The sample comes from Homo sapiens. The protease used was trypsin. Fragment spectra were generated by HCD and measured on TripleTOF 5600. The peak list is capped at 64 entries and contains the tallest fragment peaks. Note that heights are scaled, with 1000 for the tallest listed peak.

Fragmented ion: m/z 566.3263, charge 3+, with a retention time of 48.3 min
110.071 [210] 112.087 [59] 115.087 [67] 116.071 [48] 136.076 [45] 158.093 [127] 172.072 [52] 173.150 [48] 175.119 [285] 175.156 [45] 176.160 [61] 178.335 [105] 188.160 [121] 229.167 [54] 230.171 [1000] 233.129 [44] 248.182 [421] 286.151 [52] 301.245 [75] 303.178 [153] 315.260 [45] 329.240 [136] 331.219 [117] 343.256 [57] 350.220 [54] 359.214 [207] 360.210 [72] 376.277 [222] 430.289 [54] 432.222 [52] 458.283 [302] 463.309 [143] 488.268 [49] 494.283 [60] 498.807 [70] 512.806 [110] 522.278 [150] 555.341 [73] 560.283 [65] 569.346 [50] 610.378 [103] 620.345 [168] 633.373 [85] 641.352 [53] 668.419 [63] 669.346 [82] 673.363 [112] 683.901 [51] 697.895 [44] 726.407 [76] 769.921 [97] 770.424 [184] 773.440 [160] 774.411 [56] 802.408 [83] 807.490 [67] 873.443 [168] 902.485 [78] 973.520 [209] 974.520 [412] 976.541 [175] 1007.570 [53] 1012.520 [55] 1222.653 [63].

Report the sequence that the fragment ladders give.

With m/z 566.3263 and charge 3+, the precursor has a neutral mass of 1695.957 Da.

The y series is read from the C-terminus and starts from water plus a proton (19.018):
y1 175.119: +156.101 = R
y? 303.178: +128.059 = tentatively Q, or A + G, order unknown
y? 432.222: +129.044 = E
y? 560.283: +128.061 = Q
y? 673.363: +113.080 = L/I
y? 802.408: +129.045 = E
y? 873.443: +71.035 = A
Intact peptide (MH+) less the final y ion: 823.52 = an open gap

b ladder as read from the N-terminus, with a proton (1.007) as the base:
b1 329.240: +328.233 = V with the terminal +229.16
b2 458.283: +129.043 = E
b3 555.341: +97.058 = P
b4 668.419: +113.078 = L/I

b 668.419 plus y 873.443 differs from the neutral mass plus two protons by 156.11 = R

That gives [TMT6plex]-VEPLRAELQE[128.059 Da]R; these steps do not settle the rest. Each L may be isoleucine.

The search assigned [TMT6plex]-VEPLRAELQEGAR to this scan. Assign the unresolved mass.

GA accounts for the 128.059 gap (calc. 128.059).
Total: 1695.947 Da calculated, 1695.957 Da from the precursor.

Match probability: 99%
Fragment ions: 112.09 = imm(R-NH3), 158.09 = y1-NH3, 175.12 = y1, 230.17 = intact tag, 286.15 = y3-NH3, 301.25 = a1, 303.18 = y3, 329.24 = b1, 430.29 = a2, 432.22 = y4, 458.28 = b2, 512.81 = b7^2, 555.34 = b3, 560.28 = y5, 569.35 = b8^2, 620.35 = y11^2, 633.37 = b9^2, 668.42 = b4, 673.36 = y6, 697.90 = b10^2, 726.41 = b11^2, 802.41 = y7, 807.49 = b5-NH3, 873.44 = y8, 1007.57 = b7-NH3, 1012.52 = y9-NH3, 1222.65 = y11-NH3